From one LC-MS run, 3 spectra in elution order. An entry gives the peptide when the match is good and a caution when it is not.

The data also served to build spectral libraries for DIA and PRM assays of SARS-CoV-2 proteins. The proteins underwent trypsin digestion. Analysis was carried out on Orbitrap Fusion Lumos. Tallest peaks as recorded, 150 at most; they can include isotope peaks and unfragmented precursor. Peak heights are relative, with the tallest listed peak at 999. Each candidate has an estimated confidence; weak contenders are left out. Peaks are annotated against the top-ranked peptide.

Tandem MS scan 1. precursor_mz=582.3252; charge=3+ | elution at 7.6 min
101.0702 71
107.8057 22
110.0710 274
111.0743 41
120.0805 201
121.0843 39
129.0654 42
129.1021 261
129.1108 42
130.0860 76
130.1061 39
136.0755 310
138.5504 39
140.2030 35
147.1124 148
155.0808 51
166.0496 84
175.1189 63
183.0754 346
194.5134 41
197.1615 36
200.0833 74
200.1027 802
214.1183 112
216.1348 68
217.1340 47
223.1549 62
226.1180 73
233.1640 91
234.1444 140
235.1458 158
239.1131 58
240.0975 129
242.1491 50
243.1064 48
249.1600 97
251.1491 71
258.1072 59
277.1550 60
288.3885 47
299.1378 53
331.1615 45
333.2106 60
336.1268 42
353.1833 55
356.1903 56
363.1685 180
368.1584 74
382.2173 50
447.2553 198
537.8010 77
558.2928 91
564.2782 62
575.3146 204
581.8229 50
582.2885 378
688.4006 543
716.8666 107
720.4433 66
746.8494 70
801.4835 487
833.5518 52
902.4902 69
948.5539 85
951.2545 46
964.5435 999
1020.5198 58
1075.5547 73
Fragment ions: no ion series assigned
Leading candidate: no reliable match

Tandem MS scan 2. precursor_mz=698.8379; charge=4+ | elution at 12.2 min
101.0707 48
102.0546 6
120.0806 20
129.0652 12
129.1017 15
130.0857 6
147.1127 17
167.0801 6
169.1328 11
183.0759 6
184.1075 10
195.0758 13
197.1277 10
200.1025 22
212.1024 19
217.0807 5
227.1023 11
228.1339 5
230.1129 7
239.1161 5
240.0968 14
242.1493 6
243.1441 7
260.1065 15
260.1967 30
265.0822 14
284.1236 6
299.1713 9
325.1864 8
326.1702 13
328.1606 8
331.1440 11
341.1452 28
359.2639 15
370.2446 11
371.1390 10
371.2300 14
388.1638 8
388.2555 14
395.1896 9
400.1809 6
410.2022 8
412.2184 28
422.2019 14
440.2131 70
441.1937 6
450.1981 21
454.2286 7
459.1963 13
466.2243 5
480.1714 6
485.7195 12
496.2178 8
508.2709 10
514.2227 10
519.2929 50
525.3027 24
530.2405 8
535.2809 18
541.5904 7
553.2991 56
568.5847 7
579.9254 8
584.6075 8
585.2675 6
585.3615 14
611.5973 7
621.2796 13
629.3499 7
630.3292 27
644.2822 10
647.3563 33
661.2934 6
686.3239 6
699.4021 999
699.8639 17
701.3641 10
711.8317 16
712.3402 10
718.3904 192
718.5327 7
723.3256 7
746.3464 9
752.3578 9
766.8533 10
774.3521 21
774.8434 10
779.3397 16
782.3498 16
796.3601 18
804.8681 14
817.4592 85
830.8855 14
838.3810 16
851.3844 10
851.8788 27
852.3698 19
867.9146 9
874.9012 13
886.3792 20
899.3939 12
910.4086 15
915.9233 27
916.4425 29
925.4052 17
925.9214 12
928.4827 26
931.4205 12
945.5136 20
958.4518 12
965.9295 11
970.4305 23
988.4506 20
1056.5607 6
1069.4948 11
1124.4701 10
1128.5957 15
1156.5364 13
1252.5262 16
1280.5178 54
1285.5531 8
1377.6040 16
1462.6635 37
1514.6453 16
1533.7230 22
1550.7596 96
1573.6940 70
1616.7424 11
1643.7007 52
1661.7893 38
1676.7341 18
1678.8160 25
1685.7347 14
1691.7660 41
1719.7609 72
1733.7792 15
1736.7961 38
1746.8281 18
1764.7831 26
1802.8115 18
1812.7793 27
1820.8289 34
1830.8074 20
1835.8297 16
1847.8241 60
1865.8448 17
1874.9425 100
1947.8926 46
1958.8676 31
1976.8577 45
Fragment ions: no ion series assigned
Leading candidate: no peptide assigned

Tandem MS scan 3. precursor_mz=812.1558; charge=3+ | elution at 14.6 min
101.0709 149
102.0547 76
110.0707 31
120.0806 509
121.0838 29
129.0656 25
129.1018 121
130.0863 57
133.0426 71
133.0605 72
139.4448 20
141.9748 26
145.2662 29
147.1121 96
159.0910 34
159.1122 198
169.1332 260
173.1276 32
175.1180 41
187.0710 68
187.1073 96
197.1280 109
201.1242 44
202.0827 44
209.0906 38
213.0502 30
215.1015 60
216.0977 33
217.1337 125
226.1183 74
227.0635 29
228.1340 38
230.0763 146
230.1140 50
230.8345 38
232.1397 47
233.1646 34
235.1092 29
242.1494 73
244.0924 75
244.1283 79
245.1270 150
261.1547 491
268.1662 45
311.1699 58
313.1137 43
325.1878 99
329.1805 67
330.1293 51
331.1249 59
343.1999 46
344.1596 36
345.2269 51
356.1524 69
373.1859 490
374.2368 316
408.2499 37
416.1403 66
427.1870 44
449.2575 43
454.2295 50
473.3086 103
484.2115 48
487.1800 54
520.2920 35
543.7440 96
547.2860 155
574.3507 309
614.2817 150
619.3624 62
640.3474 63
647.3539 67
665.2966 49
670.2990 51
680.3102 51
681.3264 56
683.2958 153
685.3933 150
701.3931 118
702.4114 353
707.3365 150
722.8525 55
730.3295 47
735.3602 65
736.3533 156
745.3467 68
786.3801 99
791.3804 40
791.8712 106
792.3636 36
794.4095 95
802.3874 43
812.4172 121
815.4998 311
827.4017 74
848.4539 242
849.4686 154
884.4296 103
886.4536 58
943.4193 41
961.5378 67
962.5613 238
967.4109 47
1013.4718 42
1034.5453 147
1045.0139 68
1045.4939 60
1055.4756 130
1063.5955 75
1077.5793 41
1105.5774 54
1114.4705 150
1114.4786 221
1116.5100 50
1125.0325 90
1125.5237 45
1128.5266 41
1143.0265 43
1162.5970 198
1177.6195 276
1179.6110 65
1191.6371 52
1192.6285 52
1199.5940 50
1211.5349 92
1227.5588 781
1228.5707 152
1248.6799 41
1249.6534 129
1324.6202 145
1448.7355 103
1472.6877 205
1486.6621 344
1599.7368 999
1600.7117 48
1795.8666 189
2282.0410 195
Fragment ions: no ion series assigned
Leading candidate: not identified